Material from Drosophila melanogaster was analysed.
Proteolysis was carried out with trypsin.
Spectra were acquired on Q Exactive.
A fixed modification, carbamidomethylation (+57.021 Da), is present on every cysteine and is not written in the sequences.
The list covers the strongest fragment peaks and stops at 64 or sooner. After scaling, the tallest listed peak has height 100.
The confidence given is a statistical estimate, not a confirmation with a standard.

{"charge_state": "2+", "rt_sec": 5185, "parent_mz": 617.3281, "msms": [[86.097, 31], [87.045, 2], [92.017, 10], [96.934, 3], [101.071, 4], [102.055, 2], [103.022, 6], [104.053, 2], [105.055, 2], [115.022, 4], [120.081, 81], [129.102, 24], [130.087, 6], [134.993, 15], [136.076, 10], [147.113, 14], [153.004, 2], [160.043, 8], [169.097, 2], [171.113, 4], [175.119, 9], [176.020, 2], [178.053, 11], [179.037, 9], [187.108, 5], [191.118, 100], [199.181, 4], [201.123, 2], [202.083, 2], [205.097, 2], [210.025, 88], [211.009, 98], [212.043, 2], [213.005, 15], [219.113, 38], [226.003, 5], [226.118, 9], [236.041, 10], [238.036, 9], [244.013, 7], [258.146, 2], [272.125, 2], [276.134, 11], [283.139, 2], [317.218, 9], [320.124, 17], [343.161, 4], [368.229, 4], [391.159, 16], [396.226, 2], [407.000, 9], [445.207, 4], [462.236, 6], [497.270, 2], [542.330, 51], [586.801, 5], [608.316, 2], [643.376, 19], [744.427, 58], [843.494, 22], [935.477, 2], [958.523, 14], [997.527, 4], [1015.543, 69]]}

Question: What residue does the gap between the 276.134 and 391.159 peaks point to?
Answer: Delta = 115.025; match: aspartate (D) (residue mass 115.027).

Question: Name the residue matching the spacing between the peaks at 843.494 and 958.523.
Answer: The separation is 115.029, consistent with aspartate (D) at residue mass 115.027.

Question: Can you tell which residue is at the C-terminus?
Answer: Lysine, symbol K.

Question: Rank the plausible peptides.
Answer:
#1 AFGDVTTPQGLK, 0.99

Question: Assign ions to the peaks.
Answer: 86.10: imm. L/I | 101.07: imm. Q | 120.08: imm. F | 129.10: y(1)-H2O | 130.09: y(1)-NH3 | 147.11: y(1) | 171.11: internal GL | 191.12: a(2) | 201.12: internal VT | 205.10: internal FG | 219.11: b(2) | 226.12: internal PQ | 272.13: internal GDV | 276.13: b(3) | 283.14: internal PQG | 317.22: y(3) | 320.12: internal FGD | 391.16: b(4) | 396.23: internal PQGL | 542.33: y(5) | 643.38: y(6) | 744.43: y(7) | 843.49: y(8) | 958.52: y(9) | 997.53: y(10)-H2O | 1015.54: y(10)

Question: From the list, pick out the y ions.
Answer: y1, y3, y5, y6, y7, y8, y9 and y10.